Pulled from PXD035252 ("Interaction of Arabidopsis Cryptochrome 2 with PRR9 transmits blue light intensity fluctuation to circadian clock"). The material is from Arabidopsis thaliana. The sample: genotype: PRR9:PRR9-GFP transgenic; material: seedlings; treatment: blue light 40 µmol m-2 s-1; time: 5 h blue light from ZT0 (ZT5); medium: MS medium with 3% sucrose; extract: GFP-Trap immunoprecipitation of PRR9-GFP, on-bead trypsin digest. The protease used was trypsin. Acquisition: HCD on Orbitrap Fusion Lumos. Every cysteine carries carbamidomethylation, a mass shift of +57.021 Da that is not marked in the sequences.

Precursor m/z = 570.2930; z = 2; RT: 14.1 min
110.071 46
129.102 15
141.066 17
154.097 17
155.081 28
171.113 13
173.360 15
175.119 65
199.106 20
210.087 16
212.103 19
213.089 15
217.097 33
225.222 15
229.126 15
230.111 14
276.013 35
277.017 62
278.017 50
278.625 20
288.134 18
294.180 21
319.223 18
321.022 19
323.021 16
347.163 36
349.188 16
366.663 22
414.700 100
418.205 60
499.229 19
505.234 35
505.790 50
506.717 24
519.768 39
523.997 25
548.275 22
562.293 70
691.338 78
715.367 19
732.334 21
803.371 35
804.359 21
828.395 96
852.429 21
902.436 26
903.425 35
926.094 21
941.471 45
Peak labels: y1 175.119, y6 562.293, y7 691.338, y8 828.395, y8++ 414.700, y9 941.471, y10++ 519.768, b2 199.106, y5-H2O++ 229.126, b3-H2O 294.180, a2 171.113, internal-SAA-H2O 212.103, internal-SAA 230.111, immonium H 110.071
ID: TPIHESAATGR, 0.99
Backbone bonds with an ion: 6 of 10
Precursor neutral mass: 1138.571 Da
Residues the ladder does not order: S6-G10